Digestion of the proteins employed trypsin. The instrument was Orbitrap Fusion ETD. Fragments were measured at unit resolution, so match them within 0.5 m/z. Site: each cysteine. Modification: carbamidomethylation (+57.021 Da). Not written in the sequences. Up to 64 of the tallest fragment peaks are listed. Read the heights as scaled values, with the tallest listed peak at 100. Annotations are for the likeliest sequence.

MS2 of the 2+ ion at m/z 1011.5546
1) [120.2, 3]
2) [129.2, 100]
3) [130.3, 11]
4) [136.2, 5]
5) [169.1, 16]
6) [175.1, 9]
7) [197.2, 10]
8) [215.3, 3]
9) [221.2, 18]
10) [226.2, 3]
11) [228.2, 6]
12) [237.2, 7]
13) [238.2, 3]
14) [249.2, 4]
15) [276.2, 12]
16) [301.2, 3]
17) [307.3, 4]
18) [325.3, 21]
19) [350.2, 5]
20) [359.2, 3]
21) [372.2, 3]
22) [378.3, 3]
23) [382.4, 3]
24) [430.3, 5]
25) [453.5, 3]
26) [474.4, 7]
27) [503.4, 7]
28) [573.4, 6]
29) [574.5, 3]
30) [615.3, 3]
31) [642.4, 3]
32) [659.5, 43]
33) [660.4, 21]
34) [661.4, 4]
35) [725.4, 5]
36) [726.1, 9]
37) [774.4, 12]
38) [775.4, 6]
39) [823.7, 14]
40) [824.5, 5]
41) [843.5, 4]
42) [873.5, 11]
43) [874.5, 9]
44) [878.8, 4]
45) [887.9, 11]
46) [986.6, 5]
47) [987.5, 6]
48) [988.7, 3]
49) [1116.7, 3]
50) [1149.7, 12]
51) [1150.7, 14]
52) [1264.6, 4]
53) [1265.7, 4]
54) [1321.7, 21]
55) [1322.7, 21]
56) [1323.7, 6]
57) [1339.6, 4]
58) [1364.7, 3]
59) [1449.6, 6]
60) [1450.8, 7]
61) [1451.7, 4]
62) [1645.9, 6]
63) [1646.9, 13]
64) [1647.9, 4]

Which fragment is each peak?
175.1 = y1; 276.2 = y2; 503.4 = y5; 659.5 = y7; 774.4 = y8; 986.6 = y10; 1264.6 = y12; 1321.7 = y13; 1449.6 = y14; 725.4 = y14^2+; 1645.9 = y16; 823.7 = y16^2+; 887.9 = y17^2+; 249.2 = b2; 474.4 = b4; 573.4 = b5; 372.2 = y3-NH3; 642.4 = y7-NH3; 359.2 = b3-H2O; 221.2 = a2; 873.5 = b8 or y9; 1149.7 = y11 or b10; 120.2 = Imm-F; 136.2 = Imm-Y; 574.5 = b5 13C; 660.4 = y7 13C; 775.4 = y8 13C; 1322.7 = y13 13C

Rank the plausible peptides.
TFKPVKGDYIVDGVGGLTR (firm, 99%)

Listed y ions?
y1, y2, y5, y7, y8, y10, y12, y13, y14, y16 and y17.

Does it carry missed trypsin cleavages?
The missed-cleavage count is 1, with no cut after K6.